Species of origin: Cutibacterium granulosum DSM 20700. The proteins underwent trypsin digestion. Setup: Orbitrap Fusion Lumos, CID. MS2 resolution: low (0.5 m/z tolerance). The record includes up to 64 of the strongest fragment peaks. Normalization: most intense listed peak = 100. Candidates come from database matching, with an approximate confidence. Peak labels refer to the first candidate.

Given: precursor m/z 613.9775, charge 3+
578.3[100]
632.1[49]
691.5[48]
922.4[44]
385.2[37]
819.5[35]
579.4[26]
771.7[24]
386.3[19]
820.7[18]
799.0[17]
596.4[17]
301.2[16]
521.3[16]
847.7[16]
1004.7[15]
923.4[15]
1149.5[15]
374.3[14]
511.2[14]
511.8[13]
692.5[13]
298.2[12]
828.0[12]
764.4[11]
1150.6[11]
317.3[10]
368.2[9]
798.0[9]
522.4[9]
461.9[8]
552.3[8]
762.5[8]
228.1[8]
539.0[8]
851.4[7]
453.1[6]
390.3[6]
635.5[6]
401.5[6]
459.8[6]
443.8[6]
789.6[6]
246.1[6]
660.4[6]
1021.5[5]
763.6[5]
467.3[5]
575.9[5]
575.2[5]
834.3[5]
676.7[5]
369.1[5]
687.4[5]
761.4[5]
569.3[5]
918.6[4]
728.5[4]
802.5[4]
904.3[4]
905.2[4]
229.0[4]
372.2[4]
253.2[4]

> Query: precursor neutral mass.
Neutral mass = 3 × (m/z − 1.00728) = 1838.911 Da.

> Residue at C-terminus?
Residue: lysine (K).

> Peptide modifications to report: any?
No modifications to list.

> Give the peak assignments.
ion	m/z
y2 +VK	246.1
y3 +A	317.3
y4 +G	374.3
y5 +F	521.3
y6 +G	578.3
y7 +L	691.5
y8 +Q	819.5
y9 +V	918.6
y9++	459.8
y11++ +SA	539.0
b7	764.4
b8 +S	851.4
b9 +A	922.4
b9++	461.9
b10 +V	1021.5
b10++	511.2
b11 +Q	1149.5
b12++ +L	632.1
b13++ +G	660.4
b15++ +FG	762.5
b16++ +A	798.0
b17++ +V	847.7
y2-H2O	228.1
y8-NH3	802.5
y6 13C	579.4
y7 13C	692.5
y8 13C	820.7
b9 13C	923.4
b11 13C	1150.6

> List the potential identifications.
#1 TPETDGYSAVQLGFGAVK, confident, 99%

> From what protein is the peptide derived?
Large ribosomal subunit protein uL3 (rplC, A0A9X5R3R7), residues 45 to 62 (not unique: other genes encoding it, 1).

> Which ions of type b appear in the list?
b7, b8, b9, b10, b11, b12, b13, b15, b16 and b17.